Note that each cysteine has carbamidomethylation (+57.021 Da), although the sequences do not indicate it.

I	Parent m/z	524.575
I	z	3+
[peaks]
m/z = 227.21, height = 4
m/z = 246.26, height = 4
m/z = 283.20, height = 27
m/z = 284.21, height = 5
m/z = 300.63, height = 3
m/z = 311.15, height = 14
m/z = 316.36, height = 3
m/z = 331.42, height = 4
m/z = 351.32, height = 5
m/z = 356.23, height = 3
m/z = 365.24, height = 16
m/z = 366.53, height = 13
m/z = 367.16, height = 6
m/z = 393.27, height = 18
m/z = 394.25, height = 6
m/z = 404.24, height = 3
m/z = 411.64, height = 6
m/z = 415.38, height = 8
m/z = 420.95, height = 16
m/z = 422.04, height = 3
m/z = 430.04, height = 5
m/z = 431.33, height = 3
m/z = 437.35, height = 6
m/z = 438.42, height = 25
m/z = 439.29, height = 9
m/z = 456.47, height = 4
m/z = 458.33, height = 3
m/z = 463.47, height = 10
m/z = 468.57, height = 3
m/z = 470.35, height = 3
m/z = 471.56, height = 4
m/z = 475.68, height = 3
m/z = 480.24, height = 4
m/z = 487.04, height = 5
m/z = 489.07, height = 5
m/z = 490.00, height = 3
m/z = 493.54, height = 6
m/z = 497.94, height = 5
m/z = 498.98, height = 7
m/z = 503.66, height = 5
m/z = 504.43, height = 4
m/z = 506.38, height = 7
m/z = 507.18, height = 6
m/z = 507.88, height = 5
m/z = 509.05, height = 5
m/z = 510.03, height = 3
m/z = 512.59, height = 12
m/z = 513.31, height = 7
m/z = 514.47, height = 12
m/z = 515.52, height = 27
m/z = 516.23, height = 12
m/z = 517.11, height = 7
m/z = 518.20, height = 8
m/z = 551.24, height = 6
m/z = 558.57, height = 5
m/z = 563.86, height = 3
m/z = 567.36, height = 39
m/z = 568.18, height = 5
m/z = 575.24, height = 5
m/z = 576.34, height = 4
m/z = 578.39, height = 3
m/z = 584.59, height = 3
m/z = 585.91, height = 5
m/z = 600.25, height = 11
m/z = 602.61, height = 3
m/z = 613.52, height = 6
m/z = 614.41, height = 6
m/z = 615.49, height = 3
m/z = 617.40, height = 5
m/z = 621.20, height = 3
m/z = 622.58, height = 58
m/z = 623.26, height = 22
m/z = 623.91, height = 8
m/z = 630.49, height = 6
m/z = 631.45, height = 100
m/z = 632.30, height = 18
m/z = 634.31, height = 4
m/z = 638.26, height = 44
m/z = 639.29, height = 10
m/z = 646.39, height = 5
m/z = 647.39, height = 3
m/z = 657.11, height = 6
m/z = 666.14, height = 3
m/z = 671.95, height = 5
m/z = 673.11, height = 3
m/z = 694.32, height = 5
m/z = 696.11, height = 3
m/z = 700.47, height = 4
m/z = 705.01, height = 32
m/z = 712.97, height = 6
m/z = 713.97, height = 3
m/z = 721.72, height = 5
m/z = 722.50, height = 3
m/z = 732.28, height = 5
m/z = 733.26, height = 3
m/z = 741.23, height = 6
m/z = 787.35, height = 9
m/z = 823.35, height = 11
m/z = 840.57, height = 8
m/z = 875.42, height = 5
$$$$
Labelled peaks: 600.25 = y6, 365.24 = y7++ +E, 567.36 = y10++ +FQE, 631.45 = y11++ +Q, 705.01 = y12++ +F, 311.15 = b2 +YF, 515.52 = b8++, 622.58 = y11-H2O++, 283.20 = a2
Hits:
- YFQFQEEGTTGHK (confident, 99%)
Formula: C71H98N18O23 | Explained intensity: 35% | Backbone bonds with an ion: 6 of 12 | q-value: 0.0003 | Neutral mass: 1570.703 Da | Residues whose order the peaks leave open: F4-E6, T9-K13

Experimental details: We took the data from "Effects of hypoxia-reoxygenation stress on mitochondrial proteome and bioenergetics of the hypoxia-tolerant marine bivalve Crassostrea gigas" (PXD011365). The sample material stems from Magallana gigas. Sample conditions: material: gill mitochondria; extract: phosphoprotein-enriched mitochondrial proteins. Protease for the digest: trypsin. Fragment masses are of low resolution, good to about 0.5 m/z.